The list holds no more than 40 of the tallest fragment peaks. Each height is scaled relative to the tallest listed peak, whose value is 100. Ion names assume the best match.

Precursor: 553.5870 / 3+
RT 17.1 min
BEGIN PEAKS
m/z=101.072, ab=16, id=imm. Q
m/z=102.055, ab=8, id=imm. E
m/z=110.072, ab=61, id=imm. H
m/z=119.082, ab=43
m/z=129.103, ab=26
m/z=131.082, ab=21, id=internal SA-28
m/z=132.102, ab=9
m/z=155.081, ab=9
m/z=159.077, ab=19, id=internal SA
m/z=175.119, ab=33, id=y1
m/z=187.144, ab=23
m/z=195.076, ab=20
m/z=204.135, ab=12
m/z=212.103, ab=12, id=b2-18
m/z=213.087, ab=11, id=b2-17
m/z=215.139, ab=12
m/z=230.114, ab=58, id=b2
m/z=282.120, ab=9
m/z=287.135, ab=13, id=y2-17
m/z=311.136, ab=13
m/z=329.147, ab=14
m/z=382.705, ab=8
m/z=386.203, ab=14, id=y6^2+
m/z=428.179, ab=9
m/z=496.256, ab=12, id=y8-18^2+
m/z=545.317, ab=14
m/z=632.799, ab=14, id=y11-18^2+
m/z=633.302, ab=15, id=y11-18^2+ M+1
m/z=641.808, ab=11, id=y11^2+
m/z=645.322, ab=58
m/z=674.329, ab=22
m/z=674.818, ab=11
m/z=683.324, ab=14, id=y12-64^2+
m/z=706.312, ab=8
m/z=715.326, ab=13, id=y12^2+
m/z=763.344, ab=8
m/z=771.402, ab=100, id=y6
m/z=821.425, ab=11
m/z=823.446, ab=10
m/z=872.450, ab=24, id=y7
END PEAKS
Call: TQM(ox)SADHTPEQIER
Probability correct: 0.90
Modifications: oxidation on M3; Chemical formula: C66H107N21O27S; Theoretical neutral mass: 1657.7366 Da; Bonds covered: 5 of 13; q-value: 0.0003; Precursor neutral mass: 1657.739 Da

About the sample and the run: Enzyme: trypsin. Which instrument? Q Exactive.